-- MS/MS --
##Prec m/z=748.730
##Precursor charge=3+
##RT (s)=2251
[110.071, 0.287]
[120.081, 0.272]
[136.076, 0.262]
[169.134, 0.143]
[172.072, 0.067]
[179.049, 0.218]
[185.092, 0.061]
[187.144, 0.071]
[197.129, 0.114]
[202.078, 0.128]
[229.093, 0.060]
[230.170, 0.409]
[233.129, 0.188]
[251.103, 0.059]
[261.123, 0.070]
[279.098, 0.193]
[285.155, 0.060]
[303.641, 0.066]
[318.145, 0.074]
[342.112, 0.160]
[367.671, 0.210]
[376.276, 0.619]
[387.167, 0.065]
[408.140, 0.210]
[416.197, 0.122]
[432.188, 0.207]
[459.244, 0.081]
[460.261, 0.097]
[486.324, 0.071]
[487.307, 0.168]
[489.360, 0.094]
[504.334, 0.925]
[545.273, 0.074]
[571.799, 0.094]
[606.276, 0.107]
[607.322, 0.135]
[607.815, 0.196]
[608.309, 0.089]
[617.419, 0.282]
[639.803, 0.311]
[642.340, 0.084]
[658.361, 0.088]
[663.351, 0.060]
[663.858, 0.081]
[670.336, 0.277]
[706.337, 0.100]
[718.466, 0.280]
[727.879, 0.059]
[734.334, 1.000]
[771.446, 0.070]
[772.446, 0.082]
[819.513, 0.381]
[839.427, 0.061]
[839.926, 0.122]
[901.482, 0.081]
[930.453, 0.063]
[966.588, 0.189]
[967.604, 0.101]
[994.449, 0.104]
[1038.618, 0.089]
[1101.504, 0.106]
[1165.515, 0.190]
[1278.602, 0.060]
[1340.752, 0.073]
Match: (+229.16)-M(+15.99)DNQPYGNLFTTIQK(+229.16)
Conf.: very strong
PTMs: a TMT 6/10/11-plex tag on the N-terminus, oxidation on M1 and a TMT 6/10/11-plex tag on K15; Chemical formula: C94[13C]8H160N22[15N]2O30S; Monoisotopic mass: 2243.1662 Da; Matched intensity: 59%; Backbone bonds with an ion: 10 of 14; Measured neutral mass: 2243.168 Da; Order not shown by the fragments: M1-N3, P5-Y6, G7-N8
Labelled peaks: y1 376.276, y2 504.334, y3 617.419, y4 718.466, y5 819.513, y6 966.588, b3 606.276, b4 734.334, b6 994.449, b8 1165.515, b9 1278.602, y2-H2O 486.324, y2-NH3 487.307, b4-CH4SO 670.336, b6-CH4SO 930.453, a4 706.337, int GN 172.072, int PY-CO 233.129, int PY 261.123, int GNL 285.155, int PYG 318.145, int PYGN 432.188, int PYGNL 545.273, imm(F) 120.081, imm(Y) 136.076, cleaved tag 230.170

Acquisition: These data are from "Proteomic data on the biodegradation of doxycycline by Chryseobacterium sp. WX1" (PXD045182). Sample source (organism): Chryseobacterium sp. P567. Proteins were subjected to digestion with trypsin. Instrument and fragmentation method: Orbitrap Exploris 480, HCD.